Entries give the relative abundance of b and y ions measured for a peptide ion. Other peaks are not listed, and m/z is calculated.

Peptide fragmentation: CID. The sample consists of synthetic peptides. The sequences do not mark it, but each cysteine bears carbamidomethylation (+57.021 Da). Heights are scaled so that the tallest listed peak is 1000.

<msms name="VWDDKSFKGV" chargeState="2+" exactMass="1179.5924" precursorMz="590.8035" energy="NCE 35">
<x>175.108 286.155 303.203 390.716 401.182 439.706 448.230 450.271 503.753 516.209 532.264 537.303 541.269 644.304 665.398 731.336 780.425 878.404 895.452 1006.499 1063.521 1081.531</x>
<intensity>20 460 80 40 140 40 120 70 210 180 930 180 1000 50 190 50 250 210 950 80 20 50</intensity>
<ion>"y2" "b2" "y3" "y7^2" "b3" "b7^2" "y8^2" "y4" "b8^2" "b4" "b9^2" "y5" "y9^2" "b5" "y6" "b6" "y7" "b7" "y8" "b8" "b9" "y9"</ion>
</msms>

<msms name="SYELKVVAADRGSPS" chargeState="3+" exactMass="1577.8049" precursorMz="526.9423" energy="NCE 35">
<x>203.103 251.103 252.132 345.164 347.156 380.145 380.683 410.234 430.217 445.753 479.751 481.271 503.257 543.799 600.341 616.835 618.284 621.324 645.346 664.862 689.321 720.393 737.388 746.394 760.358 819.461 890.498</x>
<intensity>210 70 10 20 10 30 60 50 20 60 40 50 20 20 60 170 70 20 30 240 1000 50 90 20 70 50 20</intensity>
<ion>"y2" "b2" "y5^2" "y7^2" "y4" "b3" "y8^2" "b7^2" "y9^2" "b8^2" "y10^2" "b9^2" "y5" "y11^2" "y12^2" "b11^2" "y6" "b5" "b12^2" "y13^2" "y7" "b6" "b14^2" "y14^2" "y8" "b7" "b8"</ion>
</msms>

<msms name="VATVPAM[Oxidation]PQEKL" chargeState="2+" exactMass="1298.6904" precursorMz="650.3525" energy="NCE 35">
<x>260.197 272.160 371.229 465.242 468.282 514.776 539.319 565.300 584.805 600.818 614.351 686.354 761.386 832.423 911.466 929.476 1028.544 1040.508 1129.592 1168.603</x>
<intensity>30 40 100 180 10 60 10 110 350 30 110 20 20 50 20 1000 30 70 20 10</intensity>
<ion>"y2" "b3" "b4" "y8^2" "b5" "y9^2" "b6" "y10^2" "b11^2" "y11^2" "y5" "b7" "y6" "y7" "b9" "y8" "y9" "b10" "y10" "b11"</ion>
</msms>

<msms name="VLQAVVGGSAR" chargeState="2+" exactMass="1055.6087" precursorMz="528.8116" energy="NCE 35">
<x>175.119 213.160 246.156 323.188 333.188 341.218 390.210 412.255 422.735 447.231 479.277 511.324 546.299 610.392 645.368 667.414 716.405 724.435 811.467 844.464</x>
<intensity>10 110 60 10 100 200 430 240 360 1000 90 780 990 600 320 340 430 90 80 240</intensity>
<ion>"y1" "b2" "y2" "y7^2" "y3" "b3" "y4" "b4" "y9^2" "y5" "y10^2" "b5" "y6" "b6" "y7" "b7" "y8" "b8" "b9" "y9"</ion>
</msms>

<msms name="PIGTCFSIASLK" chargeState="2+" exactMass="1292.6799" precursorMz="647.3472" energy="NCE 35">
<x>211.144 260.197 268.166 347.229 369.213 418.266 463.244 529.244 531.350 598.821 618.382 676.312 763.344 765.451 876.428 925.481 947.466 1026.529 1034.498 1083.550 1147.582 1196.634</x>
<intensity>80 10 30 40 40 60 10 20 20 90 110 20 10 120 20 190 40 90 20 1000 10 50</intensity>
<ion>"b2" "y2" "b3" "y3" "b4" "y4" "y8^2" "b5" "y5" "y11^2" "y6" "b6" "b7" "y7" "b8" "y8" "b9" "y9" "b10" "y10" "b11" "y11"</ion>
</msms>

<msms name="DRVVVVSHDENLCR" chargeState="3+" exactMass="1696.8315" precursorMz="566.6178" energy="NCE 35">
<x>175.119 272.135 335.150 446.754 448.234 470.272 472.206 504.267 515.722 562.277 569.341 614.791 625.810 664.325 668.409 682.352 691.319 713.859 755.441 762.367 806.346 943.405 1030.437</x>
<intensity>44 44 89 267 111 133 756 756 311 67 111 67 200 44 533 156 556 156 556 89 1000 111 89</intensity>
<ion>"y1" "b2" "y2" "b8^2" "y3" "b4" "y7^2" "b9^2" "y8^2" "y4" "b5" "y10^2" "b11^2" "y11^2" "b6" "b12^2" "y5" "y12^2" "b7" "b13^2" "y6" "y7" "y8"</ion>
</msms>

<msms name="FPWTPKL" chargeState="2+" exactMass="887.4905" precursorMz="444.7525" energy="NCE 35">
<x>132.102 245.128 260.197 322.692 357.250 371.218 379.205 431.208 458.297 532.255 629.308 644.377 741.429 757.403</x>
<intensity>30 170 40 100 190 1000 130 90 90 80 20 470 130 110</intensity>
<ion>"y1" "b2" "y2" "y5^2" "y3" "y6^2" "b6^2" "b3" "y4" "b4" "b5" "y5" "y6" "b6"</ion>
</msms>

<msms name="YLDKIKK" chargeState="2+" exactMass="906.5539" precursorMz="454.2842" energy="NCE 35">
<x>147.113 275.208 277.155 316.211 372.753 381.231 388.292 392.182 516.387 520.277 631.414 633.361 744.498 761.456</x>
<intensity>225 50 350 50 100 50 100 150 200 125 1000 450 150 475</intensity>
<ion>"y1" "y2" "b2" "y5^2" "y6^2" "b6^2" "y3" "b3" "y4" "b4" "y5" "b5" "y6" "b6"</ion>
</msms>

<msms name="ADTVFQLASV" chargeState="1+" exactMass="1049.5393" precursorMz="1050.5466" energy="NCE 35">
<x>517.298 534.256 662.314 664.366 775.398 846.436 864.483 933.468</x>
<intensity>60 10 90 130 380 1000 10 760</intensity>
<ion>"y5" "b5" "b6" "y6" "b7" "b8" "y8" "b9"</ion>
</msms>